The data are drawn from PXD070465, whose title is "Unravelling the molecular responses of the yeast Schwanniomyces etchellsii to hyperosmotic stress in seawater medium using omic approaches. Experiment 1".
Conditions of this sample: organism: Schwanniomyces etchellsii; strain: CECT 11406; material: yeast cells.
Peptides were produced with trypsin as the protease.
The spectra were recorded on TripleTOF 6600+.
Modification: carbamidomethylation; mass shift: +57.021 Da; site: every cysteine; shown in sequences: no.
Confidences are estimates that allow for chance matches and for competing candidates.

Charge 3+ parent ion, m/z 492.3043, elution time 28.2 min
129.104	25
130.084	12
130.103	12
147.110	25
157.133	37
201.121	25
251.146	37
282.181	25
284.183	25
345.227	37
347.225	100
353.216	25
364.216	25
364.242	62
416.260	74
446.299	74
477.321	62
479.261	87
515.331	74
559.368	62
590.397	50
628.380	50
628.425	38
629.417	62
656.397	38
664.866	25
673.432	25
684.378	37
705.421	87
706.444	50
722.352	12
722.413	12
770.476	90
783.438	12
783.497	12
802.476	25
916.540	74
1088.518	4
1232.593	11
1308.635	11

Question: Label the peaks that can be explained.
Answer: y1-NH3 at 130.084; y1 at 147.110; internal-SL at 201.121; y3 at 347.225; b6++ at 353.216; y4 at 446.299; b4 at 477.321; internal-HLLD at 479.261; y5 at 559.368; b5 at 590.397; y6-NH3 at 656.397; y6 at 673.432; b6 at 705.421; y7 at 770.476; b7 at 802.476; b8 at 916.540

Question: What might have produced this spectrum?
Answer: IIHLLDPNLVSLK 99%

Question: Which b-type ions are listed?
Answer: b4, b5, b6, b7 and b8.

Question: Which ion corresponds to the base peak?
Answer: At m/z 347.225 the ion is y3, which denotes the last 3 residues (SLK), charge 1+.

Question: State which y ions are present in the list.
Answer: y1, y3, y4, y5, y6 and y7.